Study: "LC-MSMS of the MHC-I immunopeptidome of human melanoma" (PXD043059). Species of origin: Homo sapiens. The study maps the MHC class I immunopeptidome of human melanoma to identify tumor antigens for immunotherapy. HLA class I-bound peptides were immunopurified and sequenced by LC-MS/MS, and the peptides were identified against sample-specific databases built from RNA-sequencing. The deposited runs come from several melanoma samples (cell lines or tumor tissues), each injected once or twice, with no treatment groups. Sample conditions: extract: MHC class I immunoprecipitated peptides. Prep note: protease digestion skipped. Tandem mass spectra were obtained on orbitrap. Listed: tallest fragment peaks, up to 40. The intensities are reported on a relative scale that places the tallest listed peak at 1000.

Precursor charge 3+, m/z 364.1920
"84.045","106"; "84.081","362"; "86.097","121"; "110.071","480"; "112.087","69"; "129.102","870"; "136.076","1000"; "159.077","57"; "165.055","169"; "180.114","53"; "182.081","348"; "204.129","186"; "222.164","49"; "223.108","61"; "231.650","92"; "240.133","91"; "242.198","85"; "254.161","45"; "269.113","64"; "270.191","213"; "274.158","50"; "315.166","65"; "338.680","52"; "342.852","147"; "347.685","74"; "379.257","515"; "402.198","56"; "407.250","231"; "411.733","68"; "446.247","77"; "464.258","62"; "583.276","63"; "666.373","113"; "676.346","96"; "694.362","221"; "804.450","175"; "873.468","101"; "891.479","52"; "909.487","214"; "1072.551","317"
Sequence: RLHTGEKSY, probability 50%; or RIHTGEKSY, probability 50%
The sequence fits with Ile and with Leu.
What each peak is (best match): imm E-H2O at 84.045; imm K-NH3 at 84.081; imm L/I at 86.097; imm H at 110.071; imm R-NH3 at 112.087; imm Y at 136.076; TG internal at 159.077; y1 at 182.081; b3^2 at 204.129; a2 at 242.198; y2 at 269.113; b2 at 270.191; b5-H2O^2 at 274.158; GEK internal at 315.166; b6-H2O^2 at 338.680; b6^2 at 347.685; a3 at 379.257; GEKS internal at 402.198; b3 at 407.250; b7^2 at 411.733; b8-H2O^2 at 446.247; y5 at 583.276; b6-H2O at 676.346; b6 at 694.362; b7-H2O at 804.450; b8-H2O at 891.479; b8 at 909.487